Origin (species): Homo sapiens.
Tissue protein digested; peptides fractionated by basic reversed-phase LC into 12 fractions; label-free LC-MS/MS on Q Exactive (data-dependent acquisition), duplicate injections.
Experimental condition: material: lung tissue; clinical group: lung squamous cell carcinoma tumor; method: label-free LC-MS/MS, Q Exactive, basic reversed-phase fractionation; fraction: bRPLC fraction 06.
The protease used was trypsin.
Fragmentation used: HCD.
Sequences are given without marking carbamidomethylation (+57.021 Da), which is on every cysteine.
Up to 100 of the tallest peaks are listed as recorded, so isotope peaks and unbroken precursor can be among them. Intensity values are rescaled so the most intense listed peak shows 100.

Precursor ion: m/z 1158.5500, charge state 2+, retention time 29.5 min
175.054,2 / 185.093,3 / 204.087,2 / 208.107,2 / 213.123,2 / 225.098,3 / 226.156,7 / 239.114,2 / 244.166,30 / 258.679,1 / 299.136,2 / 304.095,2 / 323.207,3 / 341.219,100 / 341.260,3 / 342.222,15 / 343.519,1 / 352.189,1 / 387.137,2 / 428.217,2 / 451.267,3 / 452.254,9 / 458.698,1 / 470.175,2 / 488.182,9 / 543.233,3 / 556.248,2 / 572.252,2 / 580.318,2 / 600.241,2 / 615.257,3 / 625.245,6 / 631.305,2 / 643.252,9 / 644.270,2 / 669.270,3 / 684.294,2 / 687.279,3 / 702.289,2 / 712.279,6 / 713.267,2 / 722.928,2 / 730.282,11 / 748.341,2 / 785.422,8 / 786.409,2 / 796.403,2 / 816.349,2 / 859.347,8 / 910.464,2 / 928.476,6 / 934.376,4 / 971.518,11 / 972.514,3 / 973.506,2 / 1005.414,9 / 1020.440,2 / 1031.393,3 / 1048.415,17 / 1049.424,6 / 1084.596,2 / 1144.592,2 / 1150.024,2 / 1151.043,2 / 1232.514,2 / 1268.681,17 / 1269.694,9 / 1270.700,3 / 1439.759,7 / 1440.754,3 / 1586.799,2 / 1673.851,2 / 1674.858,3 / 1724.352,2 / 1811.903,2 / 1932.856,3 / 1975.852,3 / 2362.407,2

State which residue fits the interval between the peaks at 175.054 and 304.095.
The two peaks differ by 129.041; this matches glutamate (E), residue mass 129.043.

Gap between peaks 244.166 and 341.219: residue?
A difference of 97.053 is observed; it matches proline (P), residue mass 97.053.

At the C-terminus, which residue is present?
Lysine, written K.

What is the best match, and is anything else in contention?
[Carbamyl]-METTHSFGNPSISVSTQQPPK, probability 0.99

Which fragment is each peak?
y2 +PK 244.17; y3 +P 341.22; y7 785.42; y9 +SV 971.52; y10 +I 1084.60; y12 +PS 1268.68; y14 +GN 1439.76; y15 +F 1586.80; y16 +S 1673.85; b1 +[Carbamyl]-M 175.05; b2 +E 304.10; b5 +TTH 643.25; b6 +S 730.28; b8 +FG 934.38; b9 +N 1048.42; b11 +PS 1232.51; b18 1975.85; y2-H2O 226.16; y3-H2O 323.21; y4-H2O 451.27; y4-NH3 452.25; y5-NH3 580.32; b3-H2O 387.14; b4-H2O 488.18; b5-H2O 625.25; b6-H2O 712.28; b7-H2O 859.35; b9-NH3 1031.39; a5 615.26; a6 702.29; prec-NH3++ 1150.02; internal-PS 185.09; internal-HS 225.10; internal-TH 239.11; internal-NPS 299.14; y3 iso1 342.22; y9 iso1 972.51; b9 iso1 1049.42; y12 iso1 1269.69; y12 iso2 1270.70; y14 iso1 1440.75; y16 iso1 1674.86

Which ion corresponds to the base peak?
Peak m/z 341.219 -> y3: the last 3 residues (PPK), charge 1+.

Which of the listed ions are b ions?
b1, b2, b5, b6, b8, b9, b11 and b18.

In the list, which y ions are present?
y2, y3, y7, y9, y10, y12, y14, y15 and y16.